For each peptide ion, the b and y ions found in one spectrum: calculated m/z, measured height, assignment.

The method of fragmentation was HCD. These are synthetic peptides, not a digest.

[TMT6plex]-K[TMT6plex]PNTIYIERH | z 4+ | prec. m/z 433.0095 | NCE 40
* 156.077 : 170 "y1"
* 277.656 : 10 "y4++"
* 294.218 : 679 "b1++"
* 312.178 : 90 "y2"
* 342.744 : 50 "b2++"
* 359.188 : 10 "y5++"
* 399.766 : 999 "b3++"
* 441.220 : 190 "y3"
* 450.289 : 669 "b4++"
* 506.831 : 80 "b5++"
* 554.305 : 240 "y4"
* 587.428 : 100 "b1"
* 717.368 : 240 "y5"
* 798.524 : 10 "b3"

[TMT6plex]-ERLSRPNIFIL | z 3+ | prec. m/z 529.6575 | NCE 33
* 132.102 : 344 "y1"
* 245.186 : 172 "y2"
* 258.161 : 103 "b2++"
* 436.269 : 103 "b5++"
* 541.817 : 103 "b7++"
* 598.359 : 207 "b8++"
* 671.893 : 999 "b9++"
* 715.430 : 138 "b4"
* 716.434 : 69 "y6"
* 728.435 : 379 "b10++"

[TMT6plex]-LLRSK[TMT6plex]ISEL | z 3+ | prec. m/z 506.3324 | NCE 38
* 132.102 : 750 "y1"
* 261.145 : 125 "y2"
* 306.723 : 708 "b3++"
* 343.254 : 999 "b1"
* 348.177 : 208 "y3"
* 350.239 : 166 "b4++"
* 456.338 : 583 "b2"
* 528.868 : 125 "b5++"
* 531.329 : 166 "y7++"
* 587.871 : 416 "y8++"
* 699.471 : 125 "b4"
* 818.518 : 83 "y5"
* 905.551 : 208 "y6"

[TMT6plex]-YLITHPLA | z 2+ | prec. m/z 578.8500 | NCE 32
* 203.139 : 120 "y2"
* 300.192 : 999 "y3"
* 393.234 : 80 "b1"
* 429.258 : 549 "b5++"
* 437.251 : 30 "y4"
* 477.784 : 140 "b6++"
* 506.318 : 200 "b2"
* 534.326 : 230 "b7++"
* 619.402 : 310 "b3"
* 720.449 : 869 "b4"
* 857.508 : 589 "b5"

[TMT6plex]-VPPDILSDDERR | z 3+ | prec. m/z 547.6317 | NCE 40
* 166.114 : 270 "y2++"
* 175.119 : 559 "y1"
* 230.635 : 370 "y3++"
* 288.148 : 220 "y4++"
* 329.239 : 949 "b1"
* 331.220 : 90 "y2"
* 345.662 : 30 "y5++"
* 389.178 : 80 "y6++"
* 426.291 : 60 "b2"
* 445.720 : 80 "y7++"
* 460.263 : 100 "y3"
* 502.262 : 280 "y8++"
* 559.775 : 40 "y9++"
* 575.290 : 70 "y4"
* 608.302 : 200 "y10++"
* 638.371 : 999 "b4"
* 656.828 : 280 "y11++"
* 690.317 : 20 "y5"
* 733.888 : 20 "b11++"
* 751.455 : 180 "b5"
* 777.349 : 70 "y6"
* 864.539 : 10 "b6"
* 890.433 : 30 "y7"
* 1215.596 : 20 "y10"

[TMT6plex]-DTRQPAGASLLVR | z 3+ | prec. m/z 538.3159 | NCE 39
* 175.119 : 999 "y1"
* 274.187 : 110 "y2"
* 301.677 : 480 "b3++"
* 345.197 : 639 "b1"
* 365.706 : 100 "b4++"
* 387.271 : 120 "y3"
* 442.272 : 70 "y9++"
* 446.245 : 200 "b2"
* 449.751 : 50 "b6++"
* 478.262 : 110 "b7++"
* 500.355 : 80 "y4"
* 513.780 : 210 "b8++"
* 557.296 : 949 "b9++"
* 587.388 : 210 "y5"
* 602.346 : 240 "b3"
* 613.838 : 380 "b10++"
* 634.875 : 719 "y12++"
* 658.425 : 120 "y6"
* 670.380 : 160 "b11++"
* 715.446 : 589 "y7"
* 719.914 : 40 "b12++"
* 730.405 : 50 "b4"
* 786.483 : 400 "y8"
* 883.536 : 829 "y9"
* 955.516 : 20 "b7"
* 1011.595 : 170 "y10"
* 1026.553 : 30 "b8"
* 1113.585 : 110 "b9"
* 1226.669 : 50 "b10"

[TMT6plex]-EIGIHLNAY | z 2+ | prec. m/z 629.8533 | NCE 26
* 253.118 : 20 "y2"
* 359.213 : 20 "b1"
* 367.161 : 50 "y3"
* 390.234 : 679 "b5++"
* 446.776 : 290 "b6++"
* 472.297 : 20 "b2"
* 480.245 : 40 "y4"
* 503.798 : 999 "b7++"
* 529.318 : 70 "b3"
* 539.316 : 859 "b8++"
* 617.304 : 80 "y5"
* 642.402 : 410 "b4"
* 779.461 : 240 "b5"
* 892.545 : 100 "b6"

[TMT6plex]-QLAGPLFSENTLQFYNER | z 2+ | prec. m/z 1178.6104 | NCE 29
* 175.119 : 260 "y1"
* 304.162 : 50 "y2"
* 358.229 : 819 "b1"
* 418.204 : 80 "y3"
* 471.313 : 739 "b2"
* 542.350 : 999 "b3"
* 581.268 : 110 "y4"
* 599.371 : 599 "b4"
* 696.424 : 40 "b5"
* 728.336 : 190 "y5"
* 809.508 : 230 "b6"
* 856.395 : 170 "y6"
* 956.577 : 270 "b7"
* 969.479 : 100 "y7"
* 1043.609 : 90 "b8"
* 1070.526 : 110 "y8"
* 1172.651 : 170 "b9"
* 1184.569 : 230 "y9"
* 1286.694 : 80 "b10"
* 1313.612 : 120 "y10"
* 1387.742 : 90 "b11"
* 1400.644 : 350 "y11"
* 1500.826 : 150 "b12"
* 1547.713 : 230 "y12"
* 1628.885 : 170 "b13"
* 1660.797 : 30 "y13"
* 1757.849 : 390 "y14"
* 1814.871 : 569 "y15"
* 1885.908 : 380 "y16"
* 1998.992 : 260 "y17"

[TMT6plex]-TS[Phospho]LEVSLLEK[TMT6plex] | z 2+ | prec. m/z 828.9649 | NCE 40
* 331.218 : 440 "b1"
* 376.276 : 999 "y1"
* 498.216 : 60 "b2"
* 505.318 : 470 "y2"
* 618.402 : 400 "y3"
* 731.486 : 190 "y4"
* 740.343 : 130 "b4"
* 818.518 : 509 "y5"
* 839.411 : 50 "b5"
* 917.587 : 260 "y6"
* 1046.630 : 150 "y7"
* 1159.714 : 60 "y8"